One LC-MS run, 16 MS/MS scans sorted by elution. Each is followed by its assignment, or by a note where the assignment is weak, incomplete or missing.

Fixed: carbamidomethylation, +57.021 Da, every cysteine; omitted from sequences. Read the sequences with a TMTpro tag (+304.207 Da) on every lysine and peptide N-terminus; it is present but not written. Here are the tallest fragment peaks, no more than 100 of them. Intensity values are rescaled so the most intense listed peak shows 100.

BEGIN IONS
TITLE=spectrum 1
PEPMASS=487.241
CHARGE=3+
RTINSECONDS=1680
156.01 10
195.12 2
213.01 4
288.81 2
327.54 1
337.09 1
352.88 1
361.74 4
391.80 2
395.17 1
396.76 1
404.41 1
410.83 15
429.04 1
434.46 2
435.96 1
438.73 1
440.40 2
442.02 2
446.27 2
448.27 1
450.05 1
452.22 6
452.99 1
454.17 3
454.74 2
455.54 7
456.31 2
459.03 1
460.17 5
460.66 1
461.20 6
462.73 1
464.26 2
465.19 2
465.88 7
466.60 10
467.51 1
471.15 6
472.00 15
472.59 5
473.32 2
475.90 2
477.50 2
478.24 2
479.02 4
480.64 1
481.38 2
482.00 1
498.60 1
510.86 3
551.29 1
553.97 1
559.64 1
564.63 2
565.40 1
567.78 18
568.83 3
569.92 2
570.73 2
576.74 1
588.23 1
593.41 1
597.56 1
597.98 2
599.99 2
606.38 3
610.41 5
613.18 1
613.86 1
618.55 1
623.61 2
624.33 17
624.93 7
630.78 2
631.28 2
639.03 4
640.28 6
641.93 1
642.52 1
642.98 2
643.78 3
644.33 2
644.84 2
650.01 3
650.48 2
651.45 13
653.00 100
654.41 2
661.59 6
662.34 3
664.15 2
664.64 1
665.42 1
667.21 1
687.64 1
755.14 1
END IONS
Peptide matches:
- RDEDAENLGH, secure
Elemental formula: C53[13C]7H95N17[15N]2O23
Peptide ends: one end was not made by the enzyme
Residues whose order the peaks leave open: D2-D4, A5-E6
Annotated peaks:
156.01: y1
213.01: y2
410.83: b4^2
461.20: b1
510.86: b6^2
567.78: b7^2
624.33: b8^2
640.28: y6
653.00: b9^2

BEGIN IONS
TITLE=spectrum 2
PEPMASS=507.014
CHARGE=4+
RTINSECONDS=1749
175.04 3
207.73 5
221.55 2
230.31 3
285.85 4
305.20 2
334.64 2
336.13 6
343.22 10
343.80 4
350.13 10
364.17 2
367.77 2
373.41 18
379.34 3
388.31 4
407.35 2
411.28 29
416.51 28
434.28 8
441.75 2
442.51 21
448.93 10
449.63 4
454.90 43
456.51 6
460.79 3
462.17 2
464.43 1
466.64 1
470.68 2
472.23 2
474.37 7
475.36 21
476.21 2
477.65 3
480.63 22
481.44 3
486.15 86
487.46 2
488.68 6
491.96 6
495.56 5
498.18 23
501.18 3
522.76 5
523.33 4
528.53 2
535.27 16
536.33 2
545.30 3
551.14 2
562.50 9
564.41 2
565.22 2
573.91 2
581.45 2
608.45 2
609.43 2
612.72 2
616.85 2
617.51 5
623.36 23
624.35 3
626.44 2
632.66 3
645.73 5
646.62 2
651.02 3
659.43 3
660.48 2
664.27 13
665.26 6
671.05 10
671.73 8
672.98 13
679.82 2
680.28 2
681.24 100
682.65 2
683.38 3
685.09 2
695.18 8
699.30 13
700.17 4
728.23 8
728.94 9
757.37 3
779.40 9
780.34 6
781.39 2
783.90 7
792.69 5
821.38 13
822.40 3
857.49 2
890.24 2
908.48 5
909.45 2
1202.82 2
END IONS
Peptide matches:
- HQDKEDESCLR, secure
Elemental formula: C71[13C]14H139N21[15N]4O29S
Peptide ends: one end was not made by the enzyme
Residues whose order the peaks leave open: S8-L10
Annotated peaks:
175.04: y1
343.22: b3^2
416.51: b5^3
442.51: b1
454.90: y7^2
486.15: y9^3
535.27: y4
536.33: y4 13C
664.27: y5
665.26: y5 13C
671.05: y8^2
681.24: b6^2
779.40: y6
908.48: y7
909.45: y7 13C

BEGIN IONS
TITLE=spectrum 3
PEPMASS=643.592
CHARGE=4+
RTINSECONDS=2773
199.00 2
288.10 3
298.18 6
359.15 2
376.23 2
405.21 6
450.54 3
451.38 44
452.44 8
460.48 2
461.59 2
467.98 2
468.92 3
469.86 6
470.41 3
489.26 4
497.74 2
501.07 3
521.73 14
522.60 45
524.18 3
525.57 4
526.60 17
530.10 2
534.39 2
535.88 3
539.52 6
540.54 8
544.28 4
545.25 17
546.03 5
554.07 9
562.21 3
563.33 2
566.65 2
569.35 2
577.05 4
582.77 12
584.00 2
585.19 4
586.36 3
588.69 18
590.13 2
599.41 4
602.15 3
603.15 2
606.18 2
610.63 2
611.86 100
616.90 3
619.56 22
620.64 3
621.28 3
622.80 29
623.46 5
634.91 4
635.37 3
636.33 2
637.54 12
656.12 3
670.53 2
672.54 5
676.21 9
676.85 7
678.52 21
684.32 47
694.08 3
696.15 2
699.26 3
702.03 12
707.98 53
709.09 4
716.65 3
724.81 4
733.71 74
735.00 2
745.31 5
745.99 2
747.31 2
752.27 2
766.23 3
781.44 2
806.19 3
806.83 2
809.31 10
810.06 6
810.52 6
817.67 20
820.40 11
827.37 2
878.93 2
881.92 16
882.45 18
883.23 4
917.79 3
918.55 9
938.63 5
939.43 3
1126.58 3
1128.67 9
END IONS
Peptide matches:
- ADAGKDANNPAEN(+0.98)GDAK, secure
Elemental formula: C89[13C]21H178N24[15N]6O39
Residues whose order the peaks leave open: D2-K5, D6-N9, P10-A11, N13-G14
Annotated peaks:
376.23: b1
451.38: y1
452.44: y1 13C
522.60: y2
526.60: b5^2
554.07: y8^2
619.56: b4 or b7^2
637.54: y3
733.71: b9^2
817.67: b11^2
882.45: b12^2
938.63: y6

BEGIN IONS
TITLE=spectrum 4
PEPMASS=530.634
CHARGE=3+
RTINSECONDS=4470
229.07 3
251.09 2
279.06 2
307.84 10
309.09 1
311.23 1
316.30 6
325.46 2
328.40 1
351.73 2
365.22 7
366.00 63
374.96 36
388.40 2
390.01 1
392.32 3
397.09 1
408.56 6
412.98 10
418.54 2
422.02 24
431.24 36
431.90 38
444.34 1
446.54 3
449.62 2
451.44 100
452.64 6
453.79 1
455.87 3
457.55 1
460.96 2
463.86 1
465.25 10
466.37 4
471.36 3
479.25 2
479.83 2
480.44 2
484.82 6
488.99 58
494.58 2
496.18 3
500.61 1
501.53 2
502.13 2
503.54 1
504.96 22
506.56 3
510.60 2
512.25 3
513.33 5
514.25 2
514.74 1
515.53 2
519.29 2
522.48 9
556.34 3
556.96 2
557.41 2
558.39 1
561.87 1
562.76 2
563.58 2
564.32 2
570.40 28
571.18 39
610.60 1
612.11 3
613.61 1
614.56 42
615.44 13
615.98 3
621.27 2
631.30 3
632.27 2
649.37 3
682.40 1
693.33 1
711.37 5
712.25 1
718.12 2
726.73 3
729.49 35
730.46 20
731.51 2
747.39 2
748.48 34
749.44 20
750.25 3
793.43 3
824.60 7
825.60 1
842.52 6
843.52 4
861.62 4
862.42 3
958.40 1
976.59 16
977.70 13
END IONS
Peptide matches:
- CPSVLDYK, secure
Elemental formula: C59[13C]14H118N12[15N]4O20S
Peptide ends: one end was not made by the enzyme
Residues whose order the peaks leave open: P2-S3
Annotated peaks:
307.84: y2^2
366.00: b4-18^2
374.96: b4^2
412.98: y4-18^2
422.02: y4^2
431.24: b5^2
451.44: y1
465.25: b1
471.36: y5^2
488.99: b6^2
570.40: b7^2
614.56: y2
615.44: y2 13C
649.37: b3
729.49: y3
748.48: b4
749.44: b4 13C
824.60: y4-18
825.60: y4-18 13C
842.52: y4
861.62: b5
976.59: b6

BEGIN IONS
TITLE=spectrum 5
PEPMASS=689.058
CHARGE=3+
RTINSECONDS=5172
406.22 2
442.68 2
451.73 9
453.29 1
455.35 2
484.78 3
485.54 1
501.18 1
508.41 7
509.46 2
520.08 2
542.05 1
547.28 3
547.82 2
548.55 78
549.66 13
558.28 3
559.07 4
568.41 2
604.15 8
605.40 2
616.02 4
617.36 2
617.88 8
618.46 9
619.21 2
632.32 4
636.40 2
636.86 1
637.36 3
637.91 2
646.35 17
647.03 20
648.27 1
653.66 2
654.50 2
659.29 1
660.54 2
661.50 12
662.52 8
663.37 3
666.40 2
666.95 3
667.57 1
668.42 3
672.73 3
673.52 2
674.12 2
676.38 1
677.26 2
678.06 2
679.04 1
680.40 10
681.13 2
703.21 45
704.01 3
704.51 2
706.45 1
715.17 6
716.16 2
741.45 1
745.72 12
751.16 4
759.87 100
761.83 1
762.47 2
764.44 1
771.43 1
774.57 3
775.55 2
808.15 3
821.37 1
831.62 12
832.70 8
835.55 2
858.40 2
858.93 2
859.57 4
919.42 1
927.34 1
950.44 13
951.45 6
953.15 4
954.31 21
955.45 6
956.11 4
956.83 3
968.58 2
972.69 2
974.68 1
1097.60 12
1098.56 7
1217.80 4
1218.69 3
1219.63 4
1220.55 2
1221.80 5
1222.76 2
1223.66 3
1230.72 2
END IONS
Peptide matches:
- SSNIEDFHGLLPK, secure
Elemental formula: C81[13C]14H151N19[15N]4O27
Peptide ends: one end was not made by the enzyme
Residues whose order the peaks leave open: S1-I4
Annotated peaks:
484.78: y6^2
548.55: y2
549.66: y2 13C
616.02: y8^2
617.88: b8^2
646.35: b9^2
661.50: y3
680.40: y9^2
703.21: b10^2
759.87: b11^2
774.57: y4
775.55: y4 13C
808.15: b12^2
831.62: y5
832.70: y5 13C
835.55: b5
950.44: b6
951.45: b6 13C
1097.60: b7
1098.56: b7 13C

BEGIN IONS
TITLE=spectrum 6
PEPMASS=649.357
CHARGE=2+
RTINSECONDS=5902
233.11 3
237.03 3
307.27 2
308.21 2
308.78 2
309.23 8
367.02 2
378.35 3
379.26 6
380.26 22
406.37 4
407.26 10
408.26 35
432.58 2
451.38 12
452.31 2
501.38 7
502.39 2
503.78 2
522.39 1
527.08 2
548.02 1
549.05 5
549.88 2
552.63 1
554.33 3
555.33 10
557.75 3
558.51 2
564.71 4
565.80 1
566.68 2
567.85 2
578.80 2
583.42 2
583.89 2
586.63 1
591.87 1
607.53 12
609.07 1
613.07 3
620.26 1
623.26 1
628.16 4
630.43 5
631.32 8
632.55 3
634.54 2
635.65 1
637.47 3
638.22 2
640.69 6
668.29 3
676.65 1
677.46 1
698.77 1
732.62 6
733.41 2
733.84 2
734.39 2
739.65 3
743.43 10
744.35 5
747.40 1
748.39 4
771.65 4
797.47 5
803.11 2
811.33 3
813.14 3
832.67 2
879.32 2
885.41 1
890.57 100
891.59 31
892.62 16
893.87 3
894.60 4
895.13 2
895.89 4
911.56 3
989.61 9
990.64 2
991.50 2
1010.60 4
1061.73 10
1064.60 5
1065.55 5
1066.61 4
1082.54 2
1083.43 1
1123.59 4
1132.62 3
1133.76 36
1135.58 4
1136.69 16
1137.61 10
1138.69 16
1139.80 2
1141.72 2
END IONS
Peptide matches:
- FSEENVIR, probable
Elemental formula: C51[13C]7H93N13[15N]2O18
Peptide ends: one end was not made by the enzyme
Residues whose order the peaks leave open: F1-S2
Annotated peaks:
380.26: y6^2
501.38: y4
502.39: y4 13C
630.43: y5
668.29: b3
797.47: b4
911.56: b5
1010.60: b6
1123.59: b7

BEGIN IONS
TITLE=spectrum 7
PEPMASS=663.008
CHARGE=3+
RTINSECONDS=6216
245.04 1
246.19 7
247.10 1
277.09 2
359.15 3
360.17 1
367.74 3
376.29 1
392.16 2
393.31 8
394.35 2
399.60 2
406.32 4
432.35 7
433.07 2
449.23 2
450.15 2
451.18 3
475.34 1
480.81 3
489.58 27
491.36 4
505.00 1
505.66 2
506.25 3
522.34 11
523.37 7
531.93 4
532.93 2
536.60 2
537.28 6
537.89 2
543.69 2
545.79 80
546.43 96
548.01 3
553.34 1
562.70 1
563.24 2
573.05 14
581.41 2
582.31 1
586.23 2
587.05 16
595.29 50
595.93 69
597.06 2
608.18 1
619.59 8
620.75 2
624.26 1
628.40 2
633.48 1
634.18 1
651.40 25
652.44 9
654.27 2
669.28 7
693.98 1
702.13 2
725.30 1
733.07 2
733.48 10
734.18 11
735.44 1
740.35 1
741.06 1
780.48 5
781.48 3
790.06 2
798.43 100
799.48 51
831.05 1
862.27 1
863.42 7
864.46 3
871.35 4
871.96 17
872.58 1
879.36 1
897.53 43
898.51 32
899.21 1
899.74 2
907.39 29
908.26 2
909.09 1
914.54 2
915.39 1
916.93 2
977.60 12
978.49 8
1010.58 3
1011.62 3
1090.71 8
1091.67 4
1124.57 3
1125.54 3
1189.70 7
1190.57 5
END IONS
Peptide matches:
- SVQDENLVFEEFAR, secure
Elemental formula: C82[13C]7H136N20[15N]2O29
Peptide ends: one end was not made by the enzyme
Residues whose order the peaks leave open: S1-V2, D4-E5
Annotated peaks:
246.19: y2
393.31: y3
394.35: y3 13C
491.36: b2
522.34: y4
545.79: b7^2
595.29: b8^2
619.59: b3
620.75: b3 13C
651.40: y5
652.44: y5 13C
733.48: b10^2
780.48: y6-18
798.43: y6
799.48: y6 13C
897.53: y7
907.39: b13^2
977.60: b6
978.49: b6 13C
1010.58: y8
1090.71: b7
1091.67: b7 13C
1124.57: y9
1189.70: b8
1190.57: b8 13C

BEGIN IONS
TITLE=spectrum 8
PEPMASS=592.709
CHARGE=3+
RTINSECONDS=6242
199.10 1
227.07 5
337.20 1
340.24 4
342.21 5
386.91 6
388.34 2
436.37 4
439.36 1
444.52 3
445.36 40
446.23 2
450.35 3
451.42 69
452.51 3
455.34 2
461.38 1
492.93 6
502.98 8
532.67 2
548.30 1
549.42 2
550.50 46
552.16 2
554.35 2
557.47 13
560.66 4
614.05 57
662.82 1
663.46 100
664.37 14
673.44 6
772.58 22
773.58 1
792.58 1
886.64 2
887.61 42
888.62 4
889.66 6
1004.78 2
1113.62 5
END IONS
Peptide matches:
- GVVLVDPELVK, secure
Elemental formula: C70[13C]14H144N14[15N]4O22
Peptide ends: one end was not made by the enzyme
Residues whose order the peaks leave open: G1-V3
Annotated peaks:
386.91: b5^2
436.37: y5-18^2
444.52: b6^2
445.36: y5^2
451.42: y1
452.51: y1 13C
492.93: b7^2
502.98: y6^2
550.50: y2
557.47: b8^2
560.66: b3
614.05: b9^2
663.46: y3 or b10^2
673.44: b4
772.58: b5
773.58: b5 13C
887.61: b6
888.62: b6 13C
889.66: y5
1113.62: b8

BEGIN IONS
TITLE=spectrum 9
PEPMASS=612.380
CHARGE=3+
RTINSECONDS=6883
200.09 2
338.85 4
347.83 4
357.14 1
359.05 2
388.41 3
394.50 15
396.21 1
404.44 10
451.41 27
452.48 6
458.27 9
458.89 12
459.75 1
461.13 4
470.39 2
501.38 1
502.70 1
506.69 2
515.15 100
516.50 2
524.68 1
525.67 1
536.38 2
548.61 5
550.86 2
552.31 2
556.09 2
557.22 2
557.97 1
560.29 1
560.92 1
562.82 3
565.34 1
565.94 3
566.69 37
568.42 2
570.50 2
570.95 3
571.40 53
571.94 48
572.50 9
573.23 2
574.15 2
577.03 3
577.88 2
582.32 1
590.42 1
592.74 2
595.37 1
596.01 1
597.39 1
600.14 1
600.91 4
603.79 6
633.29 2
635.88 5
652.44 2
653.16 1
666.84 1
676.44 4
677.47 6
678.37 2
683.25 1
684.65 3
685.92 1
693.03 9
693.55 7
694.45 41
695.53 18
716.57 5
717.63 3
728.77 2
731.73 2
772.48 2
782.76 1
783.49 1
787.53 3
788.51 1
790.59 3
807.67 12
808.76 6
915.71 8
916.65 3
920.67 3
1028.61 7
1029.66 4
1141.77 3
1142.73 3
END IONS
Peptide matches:
- NALLAQLIQDK, secure
Elemental formula: C70[13C]14H145N17[15N]4O23
Peptide ends: one end was not made by the enzyme
Residues whose order the peaks leave open: N1-L4
Annotated peaks:
347.83: y3^2
394.50: b5^2
404.44: y4^2
451.41: y1
452.48: y1 13C
458.27: b6^2
461.13: y5^2
515.15: b7^2
566.69: y2
571.40: b8^2
676.44: y3-18
677.47: y3-17
678.37: y3-17 13C
693.03: b10^2
694.45: y3
695.53: y3 13C
716.57: b4
787.53: b5
788.51: b5 13C
790.59: y4-17
807.67: y4
808.76: y4 13C
915.71: b6
916.65: b6 13C
920.67: y5
1028.61: b7
1029.66: b7 13C
1141.77: b8

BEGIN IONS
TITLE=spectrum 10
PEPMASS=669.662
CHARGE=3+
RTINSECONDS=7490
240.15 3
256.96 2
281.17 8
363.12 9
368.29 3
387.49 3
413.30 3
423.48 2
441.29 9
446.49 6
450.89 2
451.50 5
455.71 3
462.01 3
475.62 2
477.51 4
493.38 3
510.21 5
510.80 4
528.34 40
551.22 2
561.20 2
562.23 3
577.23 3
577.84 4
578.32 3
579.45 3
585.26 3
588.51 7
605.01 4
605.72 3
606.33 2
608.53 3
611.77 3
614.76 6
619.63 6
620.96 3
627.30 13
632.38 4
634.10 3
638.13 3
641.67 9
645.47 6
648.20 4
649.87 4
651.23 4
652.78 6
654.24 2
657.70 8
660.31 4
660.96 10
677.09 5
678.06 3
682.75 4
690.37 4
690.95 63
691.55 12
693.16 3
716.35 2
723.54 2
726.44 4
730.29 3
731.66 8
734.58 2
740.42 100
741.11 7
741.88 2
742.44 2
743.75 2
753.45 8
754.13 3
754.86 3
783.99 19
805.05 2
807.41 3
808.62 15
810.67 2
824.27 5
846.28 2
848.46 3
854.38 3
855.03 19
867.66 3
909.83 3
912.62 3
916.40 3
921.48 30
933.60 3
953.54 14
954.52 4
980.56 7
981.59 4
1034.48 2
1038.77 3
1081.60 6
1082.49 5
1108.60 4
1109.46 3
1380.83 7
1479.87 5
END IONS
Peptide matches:
- GILGYTEDQVVSCDF, secure
Elemental formula: C82[13C]7H136N18[15N]2O30S
Peptide ends: one end was not made by the enzyme
Residues whose order the peaks leave open: G1-L3, T6-E7
Annotated peaks:
281.17: y2
441.29: y3
510.21: y4-18
528.34: y4
588.51: b3
627.30: y5
641.67: b9^2
645.47: b4
690.95: b10^2
726.44: y6
740.42: b11^2
783.99: b12^2
808.62: b5
854.38: y7
855.03: b13-18^2
921.48: b14^2
1038.77: b7
1380.83: b10
1479.87: b11

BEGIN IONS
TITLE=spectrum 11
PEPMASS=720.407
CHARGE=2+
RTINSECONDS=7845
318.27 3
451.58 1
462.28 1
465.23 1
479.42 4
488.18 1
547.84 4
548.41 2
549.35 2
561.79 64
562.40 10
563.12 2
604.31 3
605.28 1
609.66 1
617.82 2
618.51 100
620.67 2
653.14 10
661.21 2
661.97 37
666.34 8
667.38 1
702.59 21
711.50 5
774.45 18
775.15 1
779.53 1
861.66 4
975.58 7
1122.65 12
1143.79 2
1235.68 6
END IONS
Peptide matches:
- GGELISNFISV, secure
Elemental formula: C59[13C]7H107N13[15N]2O20
Peptide ends: one end was not made by the enzyme
Residues whose order the peaks leave open: G1-I5, S10-V11
Annotated peaks:
318.27: y3
465.23: y4
562.40: y5-17
666.34: y6
667.38: y6 13C
711.50: parent-18^2
774.45: b5
861.66: b6
975.58: b7
1122.65: b8
1235.68: b9

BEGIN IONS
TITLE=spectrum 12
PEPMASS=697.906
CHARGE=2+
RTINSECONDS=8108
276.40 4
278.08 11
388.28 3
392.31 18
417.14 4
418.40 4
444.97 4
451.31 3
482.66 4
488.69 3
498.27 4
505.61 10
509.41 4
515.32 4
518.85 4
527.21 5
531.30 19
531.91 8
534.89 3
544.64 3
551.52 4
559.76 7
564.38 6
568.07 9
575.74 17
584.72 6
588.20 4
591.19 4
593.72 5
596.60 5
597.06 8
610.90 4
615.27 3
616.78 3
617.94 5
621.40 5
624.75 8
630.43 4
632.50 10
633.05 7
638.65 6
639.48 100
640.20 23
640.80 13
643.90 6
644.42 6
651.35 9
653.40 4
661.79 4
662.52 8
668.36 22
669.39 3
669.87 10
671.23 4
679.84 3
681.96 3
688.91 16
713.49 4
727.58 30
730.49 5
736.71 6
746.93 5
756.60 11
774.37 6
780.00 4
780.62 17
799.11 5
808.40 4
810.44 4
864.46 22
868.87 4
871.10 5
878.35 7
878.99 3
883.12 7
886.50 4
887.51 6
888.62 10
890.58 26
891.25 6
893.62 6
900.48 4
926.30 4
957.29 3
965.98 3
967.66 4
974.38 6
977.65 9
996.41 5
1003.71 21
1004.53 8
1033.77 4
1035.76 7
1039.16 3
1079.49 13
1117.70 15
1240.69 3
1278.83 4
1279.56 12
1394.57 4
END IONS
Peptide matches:
- LLPVYLNCV, secure
Elemental formula: C59[13C]7H108N12[15N]2O16S
Peptide ends: one end was not made by the enzyme
Residues whose order the peaks leave open: P3-V4, C8-V9
Annotated peaks:
278.08: y2
392.31: y3
418.40: b1
531.30: b2
651.35: y5-17
668.36: y5
669.39: y5 13C
688.91: parent-18^2
727.58: b4
864.46: y7
890.58: b5
977.65: y8
1003.71: b6
1004.53: b6 13C
1117.70: b7

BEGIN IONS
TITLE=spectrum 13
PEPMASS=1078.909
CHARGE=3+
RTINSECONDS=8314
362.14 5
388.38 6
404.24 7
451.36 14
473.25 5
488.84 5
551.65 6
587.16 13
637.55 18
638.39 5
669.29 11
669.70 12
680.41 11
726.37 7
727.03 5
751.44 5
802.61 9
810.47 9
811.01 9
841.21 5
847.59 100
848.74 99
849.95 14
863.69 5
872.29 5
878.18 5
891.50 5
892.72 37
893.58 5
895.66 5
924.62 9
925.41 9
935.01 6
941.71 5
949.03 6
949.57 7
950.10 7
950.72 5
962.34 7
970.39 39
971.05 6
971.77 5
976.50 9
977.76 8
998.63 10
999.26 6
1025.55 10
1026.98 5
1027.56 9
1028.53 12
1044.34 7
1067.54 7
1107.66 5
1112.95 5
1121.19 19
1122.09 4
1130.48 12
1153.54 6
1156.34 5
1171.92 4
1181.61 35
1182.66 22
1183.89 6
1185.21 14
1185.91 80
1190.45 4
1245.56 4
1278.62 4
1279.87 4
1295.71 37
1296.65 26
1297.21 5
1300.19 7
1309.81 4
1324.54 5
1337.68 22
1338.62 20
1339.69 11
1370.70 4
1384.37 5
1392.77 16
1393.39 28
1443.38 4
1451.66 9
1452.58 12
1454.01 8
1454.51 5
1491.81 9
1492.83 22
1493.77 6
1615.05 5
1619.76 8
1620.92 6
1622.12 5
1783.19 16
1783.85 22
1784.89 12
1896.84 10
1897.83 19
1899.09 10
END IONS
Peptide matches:
- VFEPFTGVN(+0.98)PVQYNPYTEPLWK, favoured
- VFEPFTGVNPVQYNPYTEPLWK via the M+1 peak, outside chance
Deamidation and a 13C precursor both add about 1 Da.
Annotated peaks (top candidate):
404.24: b1
451.36: y1
488.84: y5^2
637.55: y2
638.39: y2 13C
669.70: y8^2
680.41: b3
726.37: y9^2
811.01: b12^2
847.59: y4
892.72: b13^2
924.62: b5
949.57: b14^2
970.39: y13^2
976.50: y5
1025.55: b6
1027.56: y14^2
1121.19: b17-18^2
1130.48: b17^2
1156.34: y17^2
1181.61: b8
1182.66: b8 13C
1185.91: b18-18^2
1337.68: y8
1338.62: y8 13C
1392.77: b21^2
1451.66: y9
1492.83: b11
1493.77: b11 13C
1783.85: b13
1784.89: b13 13C
1897.83: b14

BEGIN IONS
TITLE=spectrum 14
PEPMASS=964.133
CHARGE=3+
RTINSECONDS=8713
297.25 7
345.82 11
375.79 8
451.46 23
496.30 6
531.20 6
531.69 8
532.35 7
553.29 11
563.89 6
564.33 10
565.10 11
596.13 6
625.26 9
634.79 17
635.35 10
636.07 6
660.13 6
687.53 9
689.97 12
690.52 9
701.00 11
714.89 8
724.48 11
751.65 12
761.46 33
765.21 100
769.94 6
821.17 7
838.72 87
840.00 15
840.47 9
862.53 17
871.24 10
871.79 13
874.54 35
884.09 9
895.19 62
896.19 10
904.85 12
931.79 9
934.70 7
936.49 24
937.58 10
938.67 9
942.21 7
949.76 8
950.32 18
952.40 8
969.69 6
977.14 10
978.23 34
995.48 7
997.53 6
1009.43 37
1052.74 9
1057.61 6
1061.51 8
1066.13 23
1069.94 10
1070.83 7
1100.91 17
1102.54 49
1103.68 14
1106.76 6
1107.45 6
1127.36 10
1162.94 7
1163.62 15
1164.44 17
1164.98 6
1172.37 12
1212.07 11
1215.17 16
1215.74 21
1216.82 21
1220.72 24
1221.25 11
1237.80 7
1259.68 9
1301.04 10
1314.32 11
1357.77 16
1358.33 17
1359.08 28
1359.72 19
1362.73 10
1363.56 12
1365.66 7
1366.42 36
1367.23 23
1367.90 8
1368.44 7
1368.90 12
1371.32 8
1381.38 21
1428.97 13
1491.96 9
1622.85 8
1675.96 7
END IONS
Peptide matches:
- NRN(+0.98)GDENYMEFLEVLTEQLDR, favoured
- N(+0.98)RNGDENYMEFLEVLTEQLDR, outside chance
The doubt is over which residue is modified.
Annotated peaks (top candidate):
345.82: b3^2
496.30: b6^2
553.29: b7^2
634.79: b8^2
690.52: b3
761.46: y6
765.21: b10^2
838.72: b11^2
862.53: b5
874.54: y7
895.19: b12^2
1009.43: b14^2
1102.54: y9
1103.68: y9 13C
1215.74: y10
1301.04: b19^2
1362.73: y11
1491.96: y12
1622.85: y13
1675.96: b11

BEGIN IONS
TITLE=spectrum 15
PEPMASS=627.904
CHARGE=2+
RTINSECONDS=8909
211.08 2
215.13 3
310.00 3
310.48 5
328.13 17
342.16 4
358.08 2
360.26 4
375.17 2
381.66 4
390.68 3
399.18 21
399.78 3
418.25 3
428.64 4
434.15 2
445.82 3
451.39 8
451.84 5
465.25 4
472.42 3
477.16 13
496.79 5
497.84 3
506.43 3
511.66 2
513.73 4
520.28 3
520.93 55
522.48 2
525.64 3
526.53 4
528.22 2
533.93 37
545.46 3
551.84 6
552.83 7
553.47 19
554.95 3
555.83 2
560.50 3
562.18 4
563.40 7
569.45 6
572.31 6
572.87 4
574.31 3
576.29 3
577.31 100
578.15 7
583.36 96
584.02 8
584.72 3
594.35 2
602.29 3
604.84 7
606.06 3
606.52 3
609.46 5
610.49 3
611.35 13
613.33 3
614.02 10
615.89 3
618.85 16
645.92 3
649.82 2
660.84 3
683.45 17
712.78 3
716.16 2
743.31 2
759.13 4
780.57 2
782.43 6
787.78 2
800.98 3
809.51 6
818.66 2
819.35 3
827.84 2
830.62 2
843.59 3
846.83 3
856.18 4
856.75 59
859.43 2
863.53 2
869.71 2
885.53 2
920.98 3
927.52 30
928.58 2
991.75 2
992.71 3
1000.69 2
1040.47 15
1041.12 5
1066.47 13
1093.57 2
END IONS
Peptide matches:
- IDLPLPIVA, uncertain
Annotated peaks:
399.18: y4
418.25: b1
618.85: parent-18^2
743.31: b4
856.75: b5
1066.47: b7

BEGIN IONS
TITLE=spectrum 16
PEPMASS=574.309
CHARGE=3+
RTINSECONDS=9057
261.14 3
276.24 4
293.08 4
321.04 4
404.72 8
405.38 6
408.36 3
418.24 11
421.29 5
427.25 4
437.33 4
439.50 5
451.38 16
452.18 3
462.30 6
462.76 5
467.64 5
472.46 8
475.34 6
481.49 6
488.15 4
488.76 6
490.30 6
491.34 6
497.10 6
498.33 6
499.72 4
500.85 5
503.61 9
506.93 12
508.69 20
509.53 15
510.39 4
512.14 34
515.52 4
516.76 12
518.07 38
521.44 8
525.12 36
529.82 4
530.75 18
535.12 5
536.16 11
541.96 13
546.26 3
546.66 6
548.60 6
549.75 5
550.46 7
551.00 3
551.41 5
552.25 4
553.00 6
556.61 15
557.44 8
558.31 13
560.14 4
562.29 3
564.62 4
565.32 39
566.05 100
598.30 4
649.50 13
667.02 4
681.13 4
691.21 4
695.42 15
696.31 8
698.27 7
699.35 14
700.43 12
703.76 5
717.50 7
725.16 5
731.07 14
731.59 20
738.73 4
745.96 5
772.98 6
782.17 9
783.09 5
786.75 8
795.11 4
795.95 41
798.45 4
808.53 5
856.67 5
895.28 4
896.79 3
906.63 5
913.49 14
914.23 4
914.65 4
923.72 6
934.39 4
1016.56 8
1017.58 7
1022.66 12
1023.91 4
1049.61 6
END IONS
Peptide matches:
- LYNLDVFQYEL, probable
Elemental formula: C76[13C]7H122N14[15N]2O23
Peptide ends: one end was not made by the enzyme
Residues whose order the peaks leave open: Y2-N3, F7-Q8, E10-L11
Annotated peaks:
261.14: y2
404.72: b4^2
418.24: b1
512.14: b6^2
649.50: b8^2
695.42: b3
696.31: b3 13C
699.35: y5
731.07: b9^2
798.45: y6
808.53: b4
913.49: y7
1022.66: b6

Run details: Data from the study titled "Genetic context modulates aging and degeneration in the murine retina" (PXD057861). Material from Mus musculus was analysed. The sample: material: retina; mixed conditions: nine mouse strains at 4, 12 and 18 months, both sexes, plus pooled carrier channel. The digest was prepared with trypsin. Precursors were fragmented using CID; instrument: Orbitrap Eclipse. The fragment scans are low resolution (about ±0.5 m/z).